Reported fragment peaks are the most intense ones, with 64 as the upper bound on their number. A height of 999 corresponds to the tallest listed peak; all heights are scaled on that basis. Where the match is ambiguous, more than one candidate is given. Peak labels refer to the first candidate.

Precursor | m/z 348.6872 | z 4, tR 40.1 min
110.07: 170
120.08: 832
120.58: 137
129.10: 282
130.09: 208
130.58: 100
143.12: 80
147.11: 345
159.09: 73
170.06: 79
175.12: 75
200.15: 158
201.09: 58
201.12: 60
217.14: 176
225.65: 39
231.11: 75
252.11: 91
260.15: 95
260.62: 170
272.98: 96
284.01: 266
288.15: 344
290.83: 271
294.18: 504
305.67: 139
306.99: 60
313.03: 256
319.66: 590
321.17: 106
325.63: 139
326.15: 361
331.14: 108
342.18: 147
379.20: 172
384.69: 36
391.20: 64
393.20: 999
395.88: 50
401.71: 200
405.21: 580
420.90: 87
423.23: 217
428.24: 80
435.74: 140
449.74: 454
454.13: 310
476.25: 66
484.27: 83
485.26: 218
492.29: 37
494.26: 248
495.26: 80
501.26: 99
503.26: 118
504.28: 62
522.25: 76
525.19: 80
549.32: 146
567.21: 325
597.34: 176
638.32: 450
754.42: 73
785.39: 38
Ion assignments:
147.11: y1
294.18: y2
423.23: y3
494.26: y4
754.42: y6
503.26: y8²⁺
288.15: b2
501.26: b4
638.32: b5
319.66: b5²⁺
785.39: b6
393.20: b6²⁺
449.74: b7²⁺
485.26: b8²⁺
129.10: y1-H2O
130.09: y1-NH3
405.21: y3-H2O
476.25: y4-H2O
384.69: b6-NH3²⁺
260.15: a2
201.09: int(AE)
252.11: int(NH)
110.07: immonium H
120.08: immonium F
Rank 1: RMVNHFIAEFK (confidence 0.99)
Modifications: none
Molecular formula: C64H98N18O15S
Calculated mass: 1390.7180 Da
Precursor mass error: +1.2 ppm
Backbone bonds with an ion: 9 of 10
Protein: Heat shock cognate 71 kDa protein (HSPA8, P11142)
Neutral mass: 1390.720 Da

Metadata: Taxonomy: Homo sapiens. Note that fragmentation was by HCD.